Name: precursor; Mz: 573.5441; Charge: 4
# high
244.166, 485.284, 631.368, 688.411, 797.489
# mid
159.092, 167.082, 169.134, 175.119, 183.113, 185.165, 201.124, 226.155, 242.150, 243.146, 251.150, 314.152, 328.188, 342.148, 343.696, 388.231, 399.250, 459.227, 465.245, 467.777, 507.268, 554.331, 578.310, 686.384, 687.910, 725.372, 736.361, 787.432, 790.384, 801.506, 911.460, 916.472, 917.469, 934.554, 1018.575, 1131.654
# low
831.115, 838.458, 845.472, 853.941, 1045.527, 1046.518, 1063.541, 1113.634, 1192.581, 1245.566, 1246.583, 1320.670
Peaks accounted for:
ion	m/z
y6	686.384
y6(2+)	343.696
y7	787.432
y8	916.472
y9	1063.541
y10	1192.581
y11	1320.670
y14(2+)	853.941
y15(2+)	911.460
b2	242.150
y2-H2O	243.146
y9-H2O	1045.527
y9-NH3	1046.518
immonium W	159.092
Ranked matches: {"LQEVDSLWKEFETPEKANK": "high, 99%"}
PTMs: none; Chemical formula: C103H159N25O34; Calculated mass: 2290.1481 Da; Precursor mass error: -0.4 ppm; Share of listed intensity explained: 18%; Cleavages seen: 9 of 18; Source protein: Nucleolar protein 58 (Nop58, Q6DFW4); Protein positions: 22-40; Observed mass: 2290.147 Da

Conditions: The sample was prepared from Mus musculus. Sample conditions: material: nuclear extract; extract: GFP-trap immunoprecipitate. The protease here was trypsin. The instrument in this experiment was Q Exactive HF-X; ions were fragmented by HCD.